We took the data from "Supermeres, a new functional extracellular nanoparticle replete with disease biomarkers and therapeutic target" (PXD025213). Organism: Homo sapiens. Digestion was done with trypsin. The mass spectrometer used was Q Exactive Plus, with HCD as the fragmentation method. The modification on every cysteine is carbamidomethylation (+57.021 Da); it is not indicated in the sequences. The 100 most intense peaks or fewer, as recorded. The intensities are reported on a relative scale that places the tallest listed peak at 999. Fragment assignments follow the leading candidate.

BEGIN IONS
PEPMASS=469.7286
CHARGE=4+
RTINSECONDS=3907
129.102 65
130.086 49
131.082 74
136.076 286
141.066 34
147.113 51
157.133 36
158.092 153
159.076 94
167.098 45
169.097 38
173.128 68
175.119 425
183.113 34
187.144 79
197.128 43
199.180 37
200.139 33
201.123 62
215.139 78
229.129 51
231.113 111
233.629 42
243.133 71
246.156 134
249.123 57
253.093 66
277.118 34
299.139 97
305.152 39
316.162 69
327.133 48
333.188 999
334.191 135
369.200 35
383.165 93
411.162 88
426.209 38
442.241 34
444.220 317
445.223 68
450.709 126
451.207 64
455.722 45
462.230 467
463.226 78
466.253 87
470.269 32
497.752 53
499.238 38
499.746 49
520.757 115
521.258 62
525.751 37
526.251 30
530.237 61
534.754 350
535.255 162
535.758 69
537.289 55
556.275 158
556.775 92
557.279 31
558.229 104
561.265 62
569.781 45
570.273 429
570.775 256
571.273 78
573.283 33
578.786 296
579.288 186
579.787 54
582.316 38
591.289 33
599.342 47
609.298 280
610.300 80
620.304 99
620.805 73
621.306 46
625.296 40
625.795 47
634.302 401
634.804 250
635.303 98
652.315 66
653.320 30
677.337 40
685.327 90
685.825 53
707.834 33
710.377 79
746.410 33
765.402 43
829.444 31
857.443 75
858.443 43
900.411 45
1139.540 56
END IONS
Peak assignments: 175.119 is y1 +R; 246.156 is y2 +A; 333.188 is y3 +S; 167.098 is y3++; 462.230 is y4 +E; 609.298 is y5 +F; 305.152 is y5++; 573.283 is y14+++; 159.076 is b2 +GT; 411.162 is b4 +DH; 558.229 is b5 +F; 900.411 is b7 +WR; 450.709 is b7++; 499.238 is b8++ +P; 534.754 is b9++ +A; 1139.540 is b10 +A; 570.273 is b10++; 634.302 is b11++ +Q; 707.834 is b12++ +F; 158.092 is y1-NH3; 229.129 is y2-NH3; 316.162 is y3-NH3; 444.220 is y4-H2O; 591.289 is y5-H2O; 141.066 is b2-H2O; 525.751 is b9-H2O++; 561.265 is b10-H2O++; 625.296 is b11-H2O++; 625.795 is b11-NH3++; 131.082 is a2; 383.165 is a4; 530.237 is a5; 169.097 is int. PA; 249.123 is int. FE-CO; 253.093 is int. DH; 277.118 is int. FE; 334.191 is y3 iso1; 445.223 is y4-H2O iso1; 451.207 is b7++ iso1; 526.251 is b9-H2O++ iso1; 535.255 is b9++ iso1; 535.758 is b9++ iso2; 570.775 is b10++ iso1; 571.273 is b10++ iso2; 610.300 is y5 iso1; 634.804 is b11++ iso1; 635.303 is b11++ iso2
Top candidate: GTDHFWRPAAQFESAR
How sure: 99%
Calculated monoisotopic mass: 1874.8812 Da
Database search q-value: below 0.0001
Source protein: Calsyntenin-2 (CLSTN2, Q9H4D0)
Protein positions: 639-654
Organism: Homo sapiens
Precursor neutral mass: 1874.885 Da
Order not shown by the fragments: G1-T2, D3-H4, W6-R7
Probable co-eluting peptide: YYVTIIDAPGHR [z=3] - 327.133 is b2; 369.200 is y3; 466.253 is y4; 537.289 is y5; 652.315 is y6; 765.402 is y7